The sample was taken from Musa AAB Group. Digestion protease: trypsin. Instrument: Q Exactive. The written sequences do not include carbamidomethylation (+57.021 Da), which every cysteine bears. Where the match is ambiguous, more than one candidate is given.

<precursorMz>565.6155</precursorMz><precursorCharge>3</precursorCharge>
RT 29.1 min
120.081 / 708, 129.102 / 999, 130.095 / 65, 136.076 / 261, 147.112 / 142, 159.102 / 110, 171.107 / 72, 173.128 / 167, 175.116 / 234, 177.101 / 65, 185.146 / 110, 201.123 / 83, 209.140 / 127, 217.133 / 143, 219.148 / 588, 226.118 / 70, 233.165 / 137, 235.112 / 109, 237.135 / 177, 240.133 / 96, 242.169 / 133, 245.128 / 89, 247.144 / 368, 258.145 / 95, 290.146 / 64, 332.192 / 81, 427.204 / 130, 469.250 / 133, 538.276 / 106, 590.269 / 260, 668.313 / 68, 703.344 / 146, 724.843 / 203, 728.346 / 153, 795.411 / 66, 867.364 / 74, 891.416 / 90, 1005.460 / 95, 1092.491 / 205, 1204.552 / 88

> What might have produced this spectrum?
1. VFLGSVSNYCVHNAK - very high, 99%

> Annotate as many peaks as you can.
imm F	120.081
y(1)-H2O	129.102
imm Y	136.076
y(1)	147.112
y(2)-NH3	201.123
internal-VH-CO	209.140
a(2)	219.148
internal-VH	237.135
internal-LGS-H2O	240.133
b(2)	247.144
internal-LGS	258.145
y(3)	332.192
y(4)	469.250
y(12)²⁺	668.313
y(13)²⁺	724.843
y(6)	728.346
y(7)	891.416
y(8)	1005.460
y(9)	1092.491

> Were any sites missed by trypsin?
Zero missed sites.

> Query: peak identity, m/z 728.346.
At m/z 728.346: y(6), corresponding to the last 6 residues (CVHNAK), charge 1+.